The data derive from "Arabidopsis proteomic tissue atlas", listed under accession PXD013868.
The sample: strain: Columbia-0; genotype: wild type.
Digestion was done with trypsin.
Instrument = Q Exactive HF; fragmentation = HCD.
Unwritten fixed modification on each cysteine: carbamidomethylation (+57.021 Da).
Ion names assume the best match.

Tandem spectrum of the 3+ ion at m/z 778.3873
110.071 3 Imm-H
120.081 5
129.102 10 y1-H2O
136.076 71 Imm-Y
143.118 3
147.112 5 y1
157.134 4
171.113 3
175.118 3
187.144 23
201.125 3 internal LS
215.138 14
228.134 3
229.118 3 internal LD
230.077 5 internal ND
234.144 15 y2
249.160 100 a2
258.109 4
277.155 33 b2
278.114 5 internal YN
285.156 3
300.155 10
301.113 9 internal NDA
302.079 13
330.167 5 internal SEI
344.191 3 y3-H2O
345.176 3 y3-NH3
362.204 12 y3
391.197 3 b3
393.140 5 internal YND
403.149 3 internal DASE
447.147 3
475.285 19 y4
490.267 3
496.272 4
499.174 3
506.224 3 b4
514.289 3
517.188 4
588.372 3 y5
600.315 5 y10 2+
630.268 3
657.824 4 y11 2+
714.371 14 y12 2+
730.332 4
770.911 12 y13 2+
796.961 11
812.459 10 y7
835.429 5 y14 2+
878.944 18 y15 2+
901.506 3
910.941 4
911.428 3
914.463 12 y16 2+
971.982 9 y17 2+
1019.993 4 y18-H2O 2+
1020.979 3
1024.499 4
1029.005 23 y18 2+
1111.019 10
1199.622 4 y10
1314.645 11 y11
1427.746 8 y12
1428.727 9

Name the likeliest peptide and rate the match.
- LYNDASEILDNCLSHILQSK, high